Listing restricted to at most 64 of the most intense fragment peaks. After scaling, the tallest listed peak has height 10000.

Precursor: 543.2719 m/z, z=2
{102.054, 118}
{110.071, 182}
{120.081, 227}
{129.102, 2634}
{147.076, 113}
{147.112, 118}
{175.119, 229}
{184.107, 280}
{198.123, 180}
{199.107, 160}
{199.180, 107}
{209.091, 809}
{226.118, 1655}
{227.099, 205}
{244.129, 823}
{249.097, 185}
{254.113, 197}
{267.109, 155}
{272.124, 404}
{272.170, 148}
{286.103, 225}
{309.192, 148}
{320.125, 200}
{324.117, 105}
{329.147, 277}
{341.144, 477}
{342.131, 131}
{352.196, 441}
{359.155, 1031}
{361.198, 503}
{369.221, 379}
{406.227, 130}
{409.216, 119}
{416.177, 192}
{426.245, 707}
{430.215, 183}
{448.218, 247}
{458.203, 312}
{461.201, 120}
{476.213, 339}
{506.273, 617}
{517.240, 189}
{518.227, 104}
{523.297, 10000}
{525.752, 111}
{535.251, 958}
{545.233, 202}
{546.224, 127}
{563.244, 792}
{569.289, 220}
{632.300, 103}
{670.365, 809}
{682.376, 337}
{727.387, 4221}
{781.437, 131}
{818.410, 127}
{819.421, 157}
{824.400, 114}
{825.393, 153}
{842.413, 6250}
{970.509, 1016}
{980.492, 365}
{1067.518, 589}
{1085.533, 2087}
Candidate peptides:
1. DKDGFPGPPR, probability 0.99
PTMs: none
Error: -0.8 ppm
Explained intensity: 77%
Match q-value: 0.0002
Matched peaks:
120.08	immonium F
175.12	y1
226.12	b2-H2O
227.10	b2-NH3
244.13	b2
272.17	y2
320.13	internal DGF
341.14	b3-H2O
342.13	b3-NH3
352.20	y3-NH3
359.16	b3
369.22	y3
409.22	y4-NH3
416.18	b4
426.25	y4
448.22	internal KDGF
506.27	y5-NH3
523.30	y5
535.25	a5
545.23	b5-H2O
546.22	b5-NH3
563.24	b5
670.37	y6
727.39	y7
824.40	y8-H2O
825.39	y8-NH3
842.41	y8
970.51	y9
1085.53	precursor

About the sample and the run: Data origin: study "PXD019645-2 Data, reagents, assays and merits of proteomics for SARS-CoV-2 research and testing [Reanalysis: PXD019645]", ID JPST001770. Peptides were produced with trypsin as the protease. Acquisition instrument: Orbitrap Fusion Lumos.